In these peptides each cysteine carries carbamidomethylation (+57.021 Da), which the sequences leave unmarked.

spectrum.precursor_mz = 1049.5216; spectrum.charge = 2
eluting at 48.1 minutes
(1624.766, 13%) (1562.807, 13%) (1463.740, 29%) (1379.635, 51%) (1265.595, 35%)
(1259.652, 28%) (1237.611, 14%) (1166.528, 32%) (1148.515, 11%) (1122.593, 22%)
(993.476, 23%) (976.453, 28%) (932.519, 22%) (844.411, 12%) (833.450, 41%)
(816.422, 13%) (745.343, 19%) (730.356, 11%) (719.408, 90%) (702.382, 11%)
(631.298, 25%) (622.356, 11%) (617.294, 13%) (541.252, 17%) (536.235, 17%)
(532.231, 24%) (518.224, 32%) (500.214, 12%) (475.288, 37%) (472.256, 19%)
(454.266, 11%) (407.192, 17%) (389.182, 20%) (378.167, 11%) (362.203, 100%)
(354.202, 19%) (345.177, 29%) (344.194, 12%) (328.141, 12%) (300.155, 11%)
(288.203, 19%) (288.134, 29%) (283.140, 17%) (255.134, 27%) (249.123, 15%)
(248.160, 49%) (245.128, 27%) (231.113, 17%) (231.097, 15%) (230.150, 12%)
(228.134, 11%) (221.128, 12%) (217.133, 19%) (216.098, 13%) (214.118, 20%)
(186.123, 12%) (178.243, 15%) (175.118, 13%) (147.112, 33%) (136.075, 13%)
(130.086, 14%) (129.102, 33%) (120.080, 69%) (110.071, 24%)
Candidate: GTFTEVGFHW[+3.9949]VNPFINTK
Chance of being right: 90%
Other candidates: none
Molecular formula: C99H140N24O27
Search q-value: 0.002
Stretches of unproven order: G1-T4, G7-F8
Peak labels:
(1624.766, 13%)(n/a) (1562.807, 13%)(y13) (1463.740, 29%)(y12) (1379.635, 51%)(b12) (1265.595, 35%)(b11)
(1259.652, 28%)(y10) (1237.611, 14%)(n/a) (1166.528, 32%)(b10) (1148.515, 11%)(b10-18) (1122.593, 22%)(y9)
(993.476, 23%)(n/a) (976.453, 28%)(b9) (932.519, 22%)(y8) (844.411, 12%)(n/a) (833.450, 41%)(y7)
(816.422, 13%)(y7-17) (745.343, 19%)(n/a) (730.356, 11%)(n/a) (719.408, 90%)(y6) (702.382, 11%)(y6-17)
(631.298, 25%)(n/a) (622.356, 11%)(y5) (617.294, 13%)(b6-18) (541.252, 17%)(internal HW[+3.9949]VN) (536.235, 17%)(b5)
(532.231, 24%)(internal GFHW[+3.9949]) (518.224, 32%)(b5-18) (500.214, 12%)(n/a) (475.288, 37%)(y4) (472.256, 19%)(internal NPFI)
(454.266, 11%)(n/a) (407.192, 17%)(b4) (389.182, 20%)(b4-18) (378.167, 11%)(internal FTE) (362.203, 100%)(y3)
(354.202, 19%)(n/a) (345.177, 29%)(y3-17) (344.194, 12%)(y3-18) (328.141, 12%)(internal HW[+3.9949]) (300.155, 11%)(n/a)
(288.203, 19%)(n/a) (288.134, 29%)(b3-18) (283.140, 17%)(n/a) (255.134, 27%)(n/a) (249.123, 15%)(internal TF)
(248.160, 49%)(y2) (245.128, 27%)(internal PF) (231.113, 17%)(internal TF-18) (231.097, 15%)(internal TE) (230.150, 12%)(y2-18)
(228.134, 11%)(internal IN) (221.128, 12%)(internal TF-28) (217.133, 19%)(internal PF-28) (216.098, 13%)(internal NT) (214.118, 20%)(internal VN)
(186.123, 12%)(internal VN-28) (178.243, 15%)(n/a) (175.118, 13%)(n/a) (147.112, 33%)(y1) (136.075, 13%)(n/a)
(130.086, 14%)(y1-17) (129.102, 33%)(y1-18) (120.080, 69%)(imm F) (110.071, 24%)(imm H)

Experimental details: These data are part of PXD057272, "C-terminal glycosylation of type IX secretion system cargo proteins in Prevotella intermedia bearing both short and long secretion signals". The origin of the sample is Prevotella intermedia ATCC 25611 = DSM 20706. Experimental condition: strain: ATCC 25611; medium: brain-heart infusion and tryptic soy broth with hemin, vitamin K and cysteine; time: 24 h growth. Proteolysis: trypsin. Tandem mass spectra were obtained on Orbitrap Fusion Lumos.